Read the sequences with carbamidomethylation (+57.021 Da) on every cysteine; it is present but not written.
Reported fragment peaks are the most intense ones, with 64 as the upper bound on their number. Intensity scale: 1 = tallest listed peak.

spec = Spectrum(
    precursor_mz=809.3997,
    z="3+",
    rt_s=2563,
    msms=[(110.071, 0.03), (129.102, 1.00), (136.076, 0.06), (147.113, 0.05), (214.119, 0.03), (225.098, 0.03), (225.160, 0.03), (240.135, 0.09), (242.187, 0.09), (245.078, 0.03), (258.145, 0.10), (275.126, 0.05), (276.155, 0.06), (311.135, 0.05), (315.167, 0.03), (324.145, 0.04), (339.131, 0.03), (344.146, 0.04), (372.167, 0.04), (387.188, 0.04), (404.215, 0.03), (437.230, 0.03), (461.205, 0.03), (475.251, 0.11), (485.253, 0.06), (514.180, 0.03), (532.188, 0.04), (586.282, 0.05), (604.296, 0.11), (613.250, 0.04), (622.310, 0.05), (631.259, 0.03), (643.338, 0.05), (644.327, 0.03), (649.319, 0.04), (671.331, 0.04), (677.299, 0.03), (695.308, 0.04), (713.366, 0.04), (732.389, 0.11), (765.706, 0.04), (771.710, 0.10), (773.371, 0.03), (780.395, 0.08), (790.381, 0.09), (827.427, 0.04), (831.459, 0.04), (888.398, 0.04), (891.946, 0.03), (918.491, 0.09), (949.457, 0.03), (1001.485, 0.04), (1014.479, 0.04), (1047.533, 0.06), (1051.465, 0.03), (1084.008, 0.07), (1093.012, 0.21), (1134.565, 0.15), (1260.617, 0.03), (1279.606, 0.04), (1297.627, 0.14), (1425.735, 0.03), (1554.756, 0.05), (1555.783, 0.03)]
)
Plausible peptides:
- LKGTEDEVEKYSESVKEAQEK (99%)
Formula: C103H168N26O41 | Calculated mass: 2425.1860 Da | Protein's organism: Homo sapiens
Assigned peaks:
  129.102 y1-H2O
  1093.012 y19++
  1134.565 y10
  1297.627 y11
  604.296 y5
  475.251 y4
  732.389 y6
  771.710 y20+++
  258.145 y2-H2O
  242.187 b2
  918.491 y8
  1084.008 y19-H2O++
  276.155 y2
  1047.533 y9
  136.076 imm Y
  147.113 y1
  1554.756 y13
  586.282 y5-H2O
  831.459 y7
  1001.485 b9
  387.188 b7++
  649.319 y11++
  713.366 y12++
  344.146 int(DEV)
  827.427 y14++
  1425.735 y12
  404.215 y3
  949.457 y16++
  891.946 y15++
  644.327 b6
  245.078 int(ED)
  225.160 b2-NH3
  773.371 b7

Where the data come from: Source organism: Homo sapiens. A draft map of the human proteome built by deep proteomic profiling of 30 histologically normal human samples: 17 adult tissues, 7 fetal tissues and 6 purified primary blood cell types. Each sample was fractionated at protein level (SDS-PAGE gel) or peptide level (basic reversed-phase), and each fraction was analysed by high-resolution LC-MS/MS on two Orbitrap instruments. Experimental condition: clinical group: histologically normal; time: adult; material: prostate; extract: SDS-PAGE gel protein fractionation; method: gel fractionation, LTQ Orbitrap Elite; fraction: 16. Enzymatic digestion was performed using trypsin. Ion dissociation was performed by HCD.